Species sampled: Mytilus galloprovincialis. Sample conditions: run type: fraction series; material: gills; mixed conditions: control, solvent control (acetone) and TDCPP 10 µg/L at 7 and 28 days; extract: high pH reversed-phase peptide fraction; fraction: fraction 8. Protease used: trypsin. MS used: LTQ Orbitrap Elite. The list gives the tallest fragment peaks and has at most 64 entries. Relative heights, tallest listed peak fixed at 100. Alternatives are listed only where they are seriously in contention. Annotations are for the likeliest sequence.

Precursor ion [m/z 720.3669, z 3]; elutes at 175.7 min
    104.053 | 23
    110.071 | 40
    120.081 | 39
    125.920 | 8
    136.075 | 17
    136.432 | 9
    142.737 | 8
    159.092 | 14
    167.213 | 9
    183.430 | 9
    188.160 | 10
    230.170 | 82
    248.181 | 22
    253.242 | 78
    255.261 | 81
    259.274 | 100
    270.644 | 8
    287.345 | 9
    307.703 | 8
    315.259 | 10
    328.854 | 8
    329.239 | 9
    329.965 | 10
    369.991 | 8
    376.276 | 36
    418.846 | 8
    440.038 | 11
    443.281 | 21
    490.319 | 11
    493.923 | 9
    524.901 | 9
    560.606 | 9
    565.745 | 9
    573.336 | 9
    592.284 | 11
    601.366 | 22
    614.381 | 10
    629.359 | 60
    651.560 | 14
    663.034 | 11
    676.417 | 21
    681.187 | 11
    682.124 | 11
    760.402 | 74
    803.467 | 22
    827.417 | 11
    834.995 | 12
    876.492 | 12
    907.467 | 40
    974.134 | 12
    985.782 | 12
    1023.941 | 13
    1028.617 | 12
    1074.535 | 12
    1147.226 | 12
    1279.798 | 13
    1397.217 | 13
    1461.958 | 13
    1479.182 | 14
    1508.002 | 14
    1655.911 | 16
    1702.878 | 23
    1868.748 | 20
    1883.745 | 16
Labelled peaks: 376.276 -> y1, 676.417 -> y4, 329.239 -> b1, 443.281 -> b2, 629.359 -> b3, 760.402 -> b4, 907.467 -> b5, 1074.535 -> b7-17, 601.366 -> a3, 104.053 -> M immonium, 120.081 -> F immonium, 159.092 -> W immonium, 230.170 -> intact tag
Proposed sequence: [+229.1629]-VNWMFPSMTC[+57.0215]SNVK[+229.1629]
Estimated probability: 0.99
PTMs: a TMT 6/10/11-plex tag on the N-terminus, carbamidomethylation on C10 and a TMT 6/10/11-plex tag on K14 | Chemical formula: C90[13C]8H153N21[15N]2O25S3 | Theoretical neutral mass: 2158.0779 Da | Precursor error: +0.4 ppm | Cleavages seen: 7 of 13 | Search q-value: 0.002 | From protein: Uncharacterized protein (MGAL_10B060991, A0A8B6EX90) | Location: 30-43 | Species: Mytilus galloprovincialis | Neutral mass: 2158.079 Da